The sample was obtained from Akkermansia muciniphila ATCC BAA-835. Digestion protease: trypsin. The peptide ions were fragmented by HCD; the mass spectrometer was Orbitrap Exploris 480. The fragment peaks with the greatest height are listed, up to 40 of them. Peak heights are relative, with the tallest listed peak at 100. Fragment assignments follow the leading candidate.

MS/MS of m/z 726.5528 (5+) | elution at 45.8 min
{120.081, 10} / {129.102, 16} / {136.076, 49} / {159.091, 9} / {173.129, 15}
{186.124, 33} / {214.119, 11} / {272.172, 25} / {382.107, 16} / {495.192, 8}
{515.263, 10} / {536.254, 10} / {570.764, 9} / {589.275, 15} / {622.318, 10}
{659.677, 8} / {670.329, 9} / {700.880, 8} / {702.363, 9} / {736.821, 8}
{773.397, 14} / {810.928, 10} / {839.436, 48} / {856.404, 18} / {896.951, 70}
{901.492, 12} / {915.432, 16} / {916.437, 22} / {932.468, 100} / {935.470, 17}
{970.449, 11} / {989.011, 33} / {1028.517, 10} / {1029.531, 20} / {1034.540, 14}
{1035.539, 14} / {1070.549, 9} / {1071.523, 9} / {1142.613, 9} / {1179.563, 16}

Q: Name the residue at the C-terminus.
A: R = arginine.

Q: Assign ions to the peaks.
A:
  272.172 y2
  589.275 y5
  702.363 y6
  773.397 y7
  901.492 y8
  700.880 y12++
  810.928 y14++
  839.436 y15++
  896.951 y16++
  932.468 y17++
  989.011 y18++
  659.677 y18+++
  1070.549 y19++
  1179.563 y21++
  214.119 b2
  670.329 b6
  856.404 b7
  970.449 b8
  536.254 b9++
  570.764 b10-H2O++
  736.821 b13-NH3++
  186.124 a2
  382.107 int. DCY
  495.192 int. IDCY
  136.076 Y immonium
  159.091 W immonium

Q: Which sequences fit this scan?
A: NVNREGWNTSIDCYLADGGYEELKKALGMEPR (99%)

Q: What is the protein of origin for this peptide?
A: NADH dehydrogenase (Quinone) (Amuc_1612, B2ULY8), residues 22 to 53.